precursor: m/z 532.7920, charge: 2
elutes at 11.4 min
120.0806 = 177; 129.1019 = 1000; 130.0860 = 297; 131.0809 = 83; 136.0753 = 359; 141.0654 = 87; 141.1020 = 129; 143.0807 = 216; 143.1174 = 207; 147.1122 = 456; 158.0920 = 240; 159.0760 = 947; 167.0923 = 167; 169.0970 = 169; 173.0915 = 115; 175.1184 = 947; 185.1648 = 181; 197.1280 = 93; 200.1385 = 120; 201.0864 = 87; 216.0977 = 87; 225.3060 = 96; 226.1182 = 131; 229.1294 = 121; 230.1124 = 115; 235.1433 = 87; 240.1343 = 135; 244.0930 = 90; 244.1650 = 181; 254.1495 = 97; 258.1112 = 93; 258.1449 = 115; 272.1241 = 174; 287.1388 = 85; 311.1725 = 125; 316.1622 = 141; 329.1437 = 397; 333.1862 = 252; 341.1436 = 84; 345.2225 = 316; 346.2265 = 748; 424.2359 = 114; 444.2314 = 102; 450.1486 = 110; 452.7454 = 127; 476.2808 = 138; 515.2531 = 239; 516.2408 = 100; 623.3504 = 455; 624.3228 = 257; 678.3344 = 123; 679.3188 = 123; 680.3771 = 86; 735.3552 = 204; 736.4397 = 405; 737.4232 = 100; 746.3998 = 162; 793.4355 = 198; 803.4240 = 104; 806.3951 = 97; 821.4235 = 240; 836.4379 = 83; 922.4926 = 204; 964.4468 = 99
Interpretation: AAE(cam)IFSNKK
P(correct): 90%
Elemental formula: C47H77N13O15; Theoretical neutral mass: 1063.5662 Da; Mass error: +3.0 ppm; Bonds covered: 5 of 8; Precursor neutral mass: 1063.569 Da; Residues the ladder does not order: S6-K8
Assignments: 120.0806 imm F | 129.1019 y1-H2O | 130.0860 y1-NH3 | 143.0807 b2 | 147.1122 y1 | 329.1437 b3 | 452.7454 y7-H2O++ | 476.2808 y4 | 623.3504 y5 | 736.4397 y6 | 922.4926 y7

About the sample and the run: Sample origin: Arabidopsis thaliana. Experimental condition: material: anthers; time: flower stage 12-15; extract: immunoprecipitate. Digestion was done with trypsin. These are HCD spectra acquired on LTQ.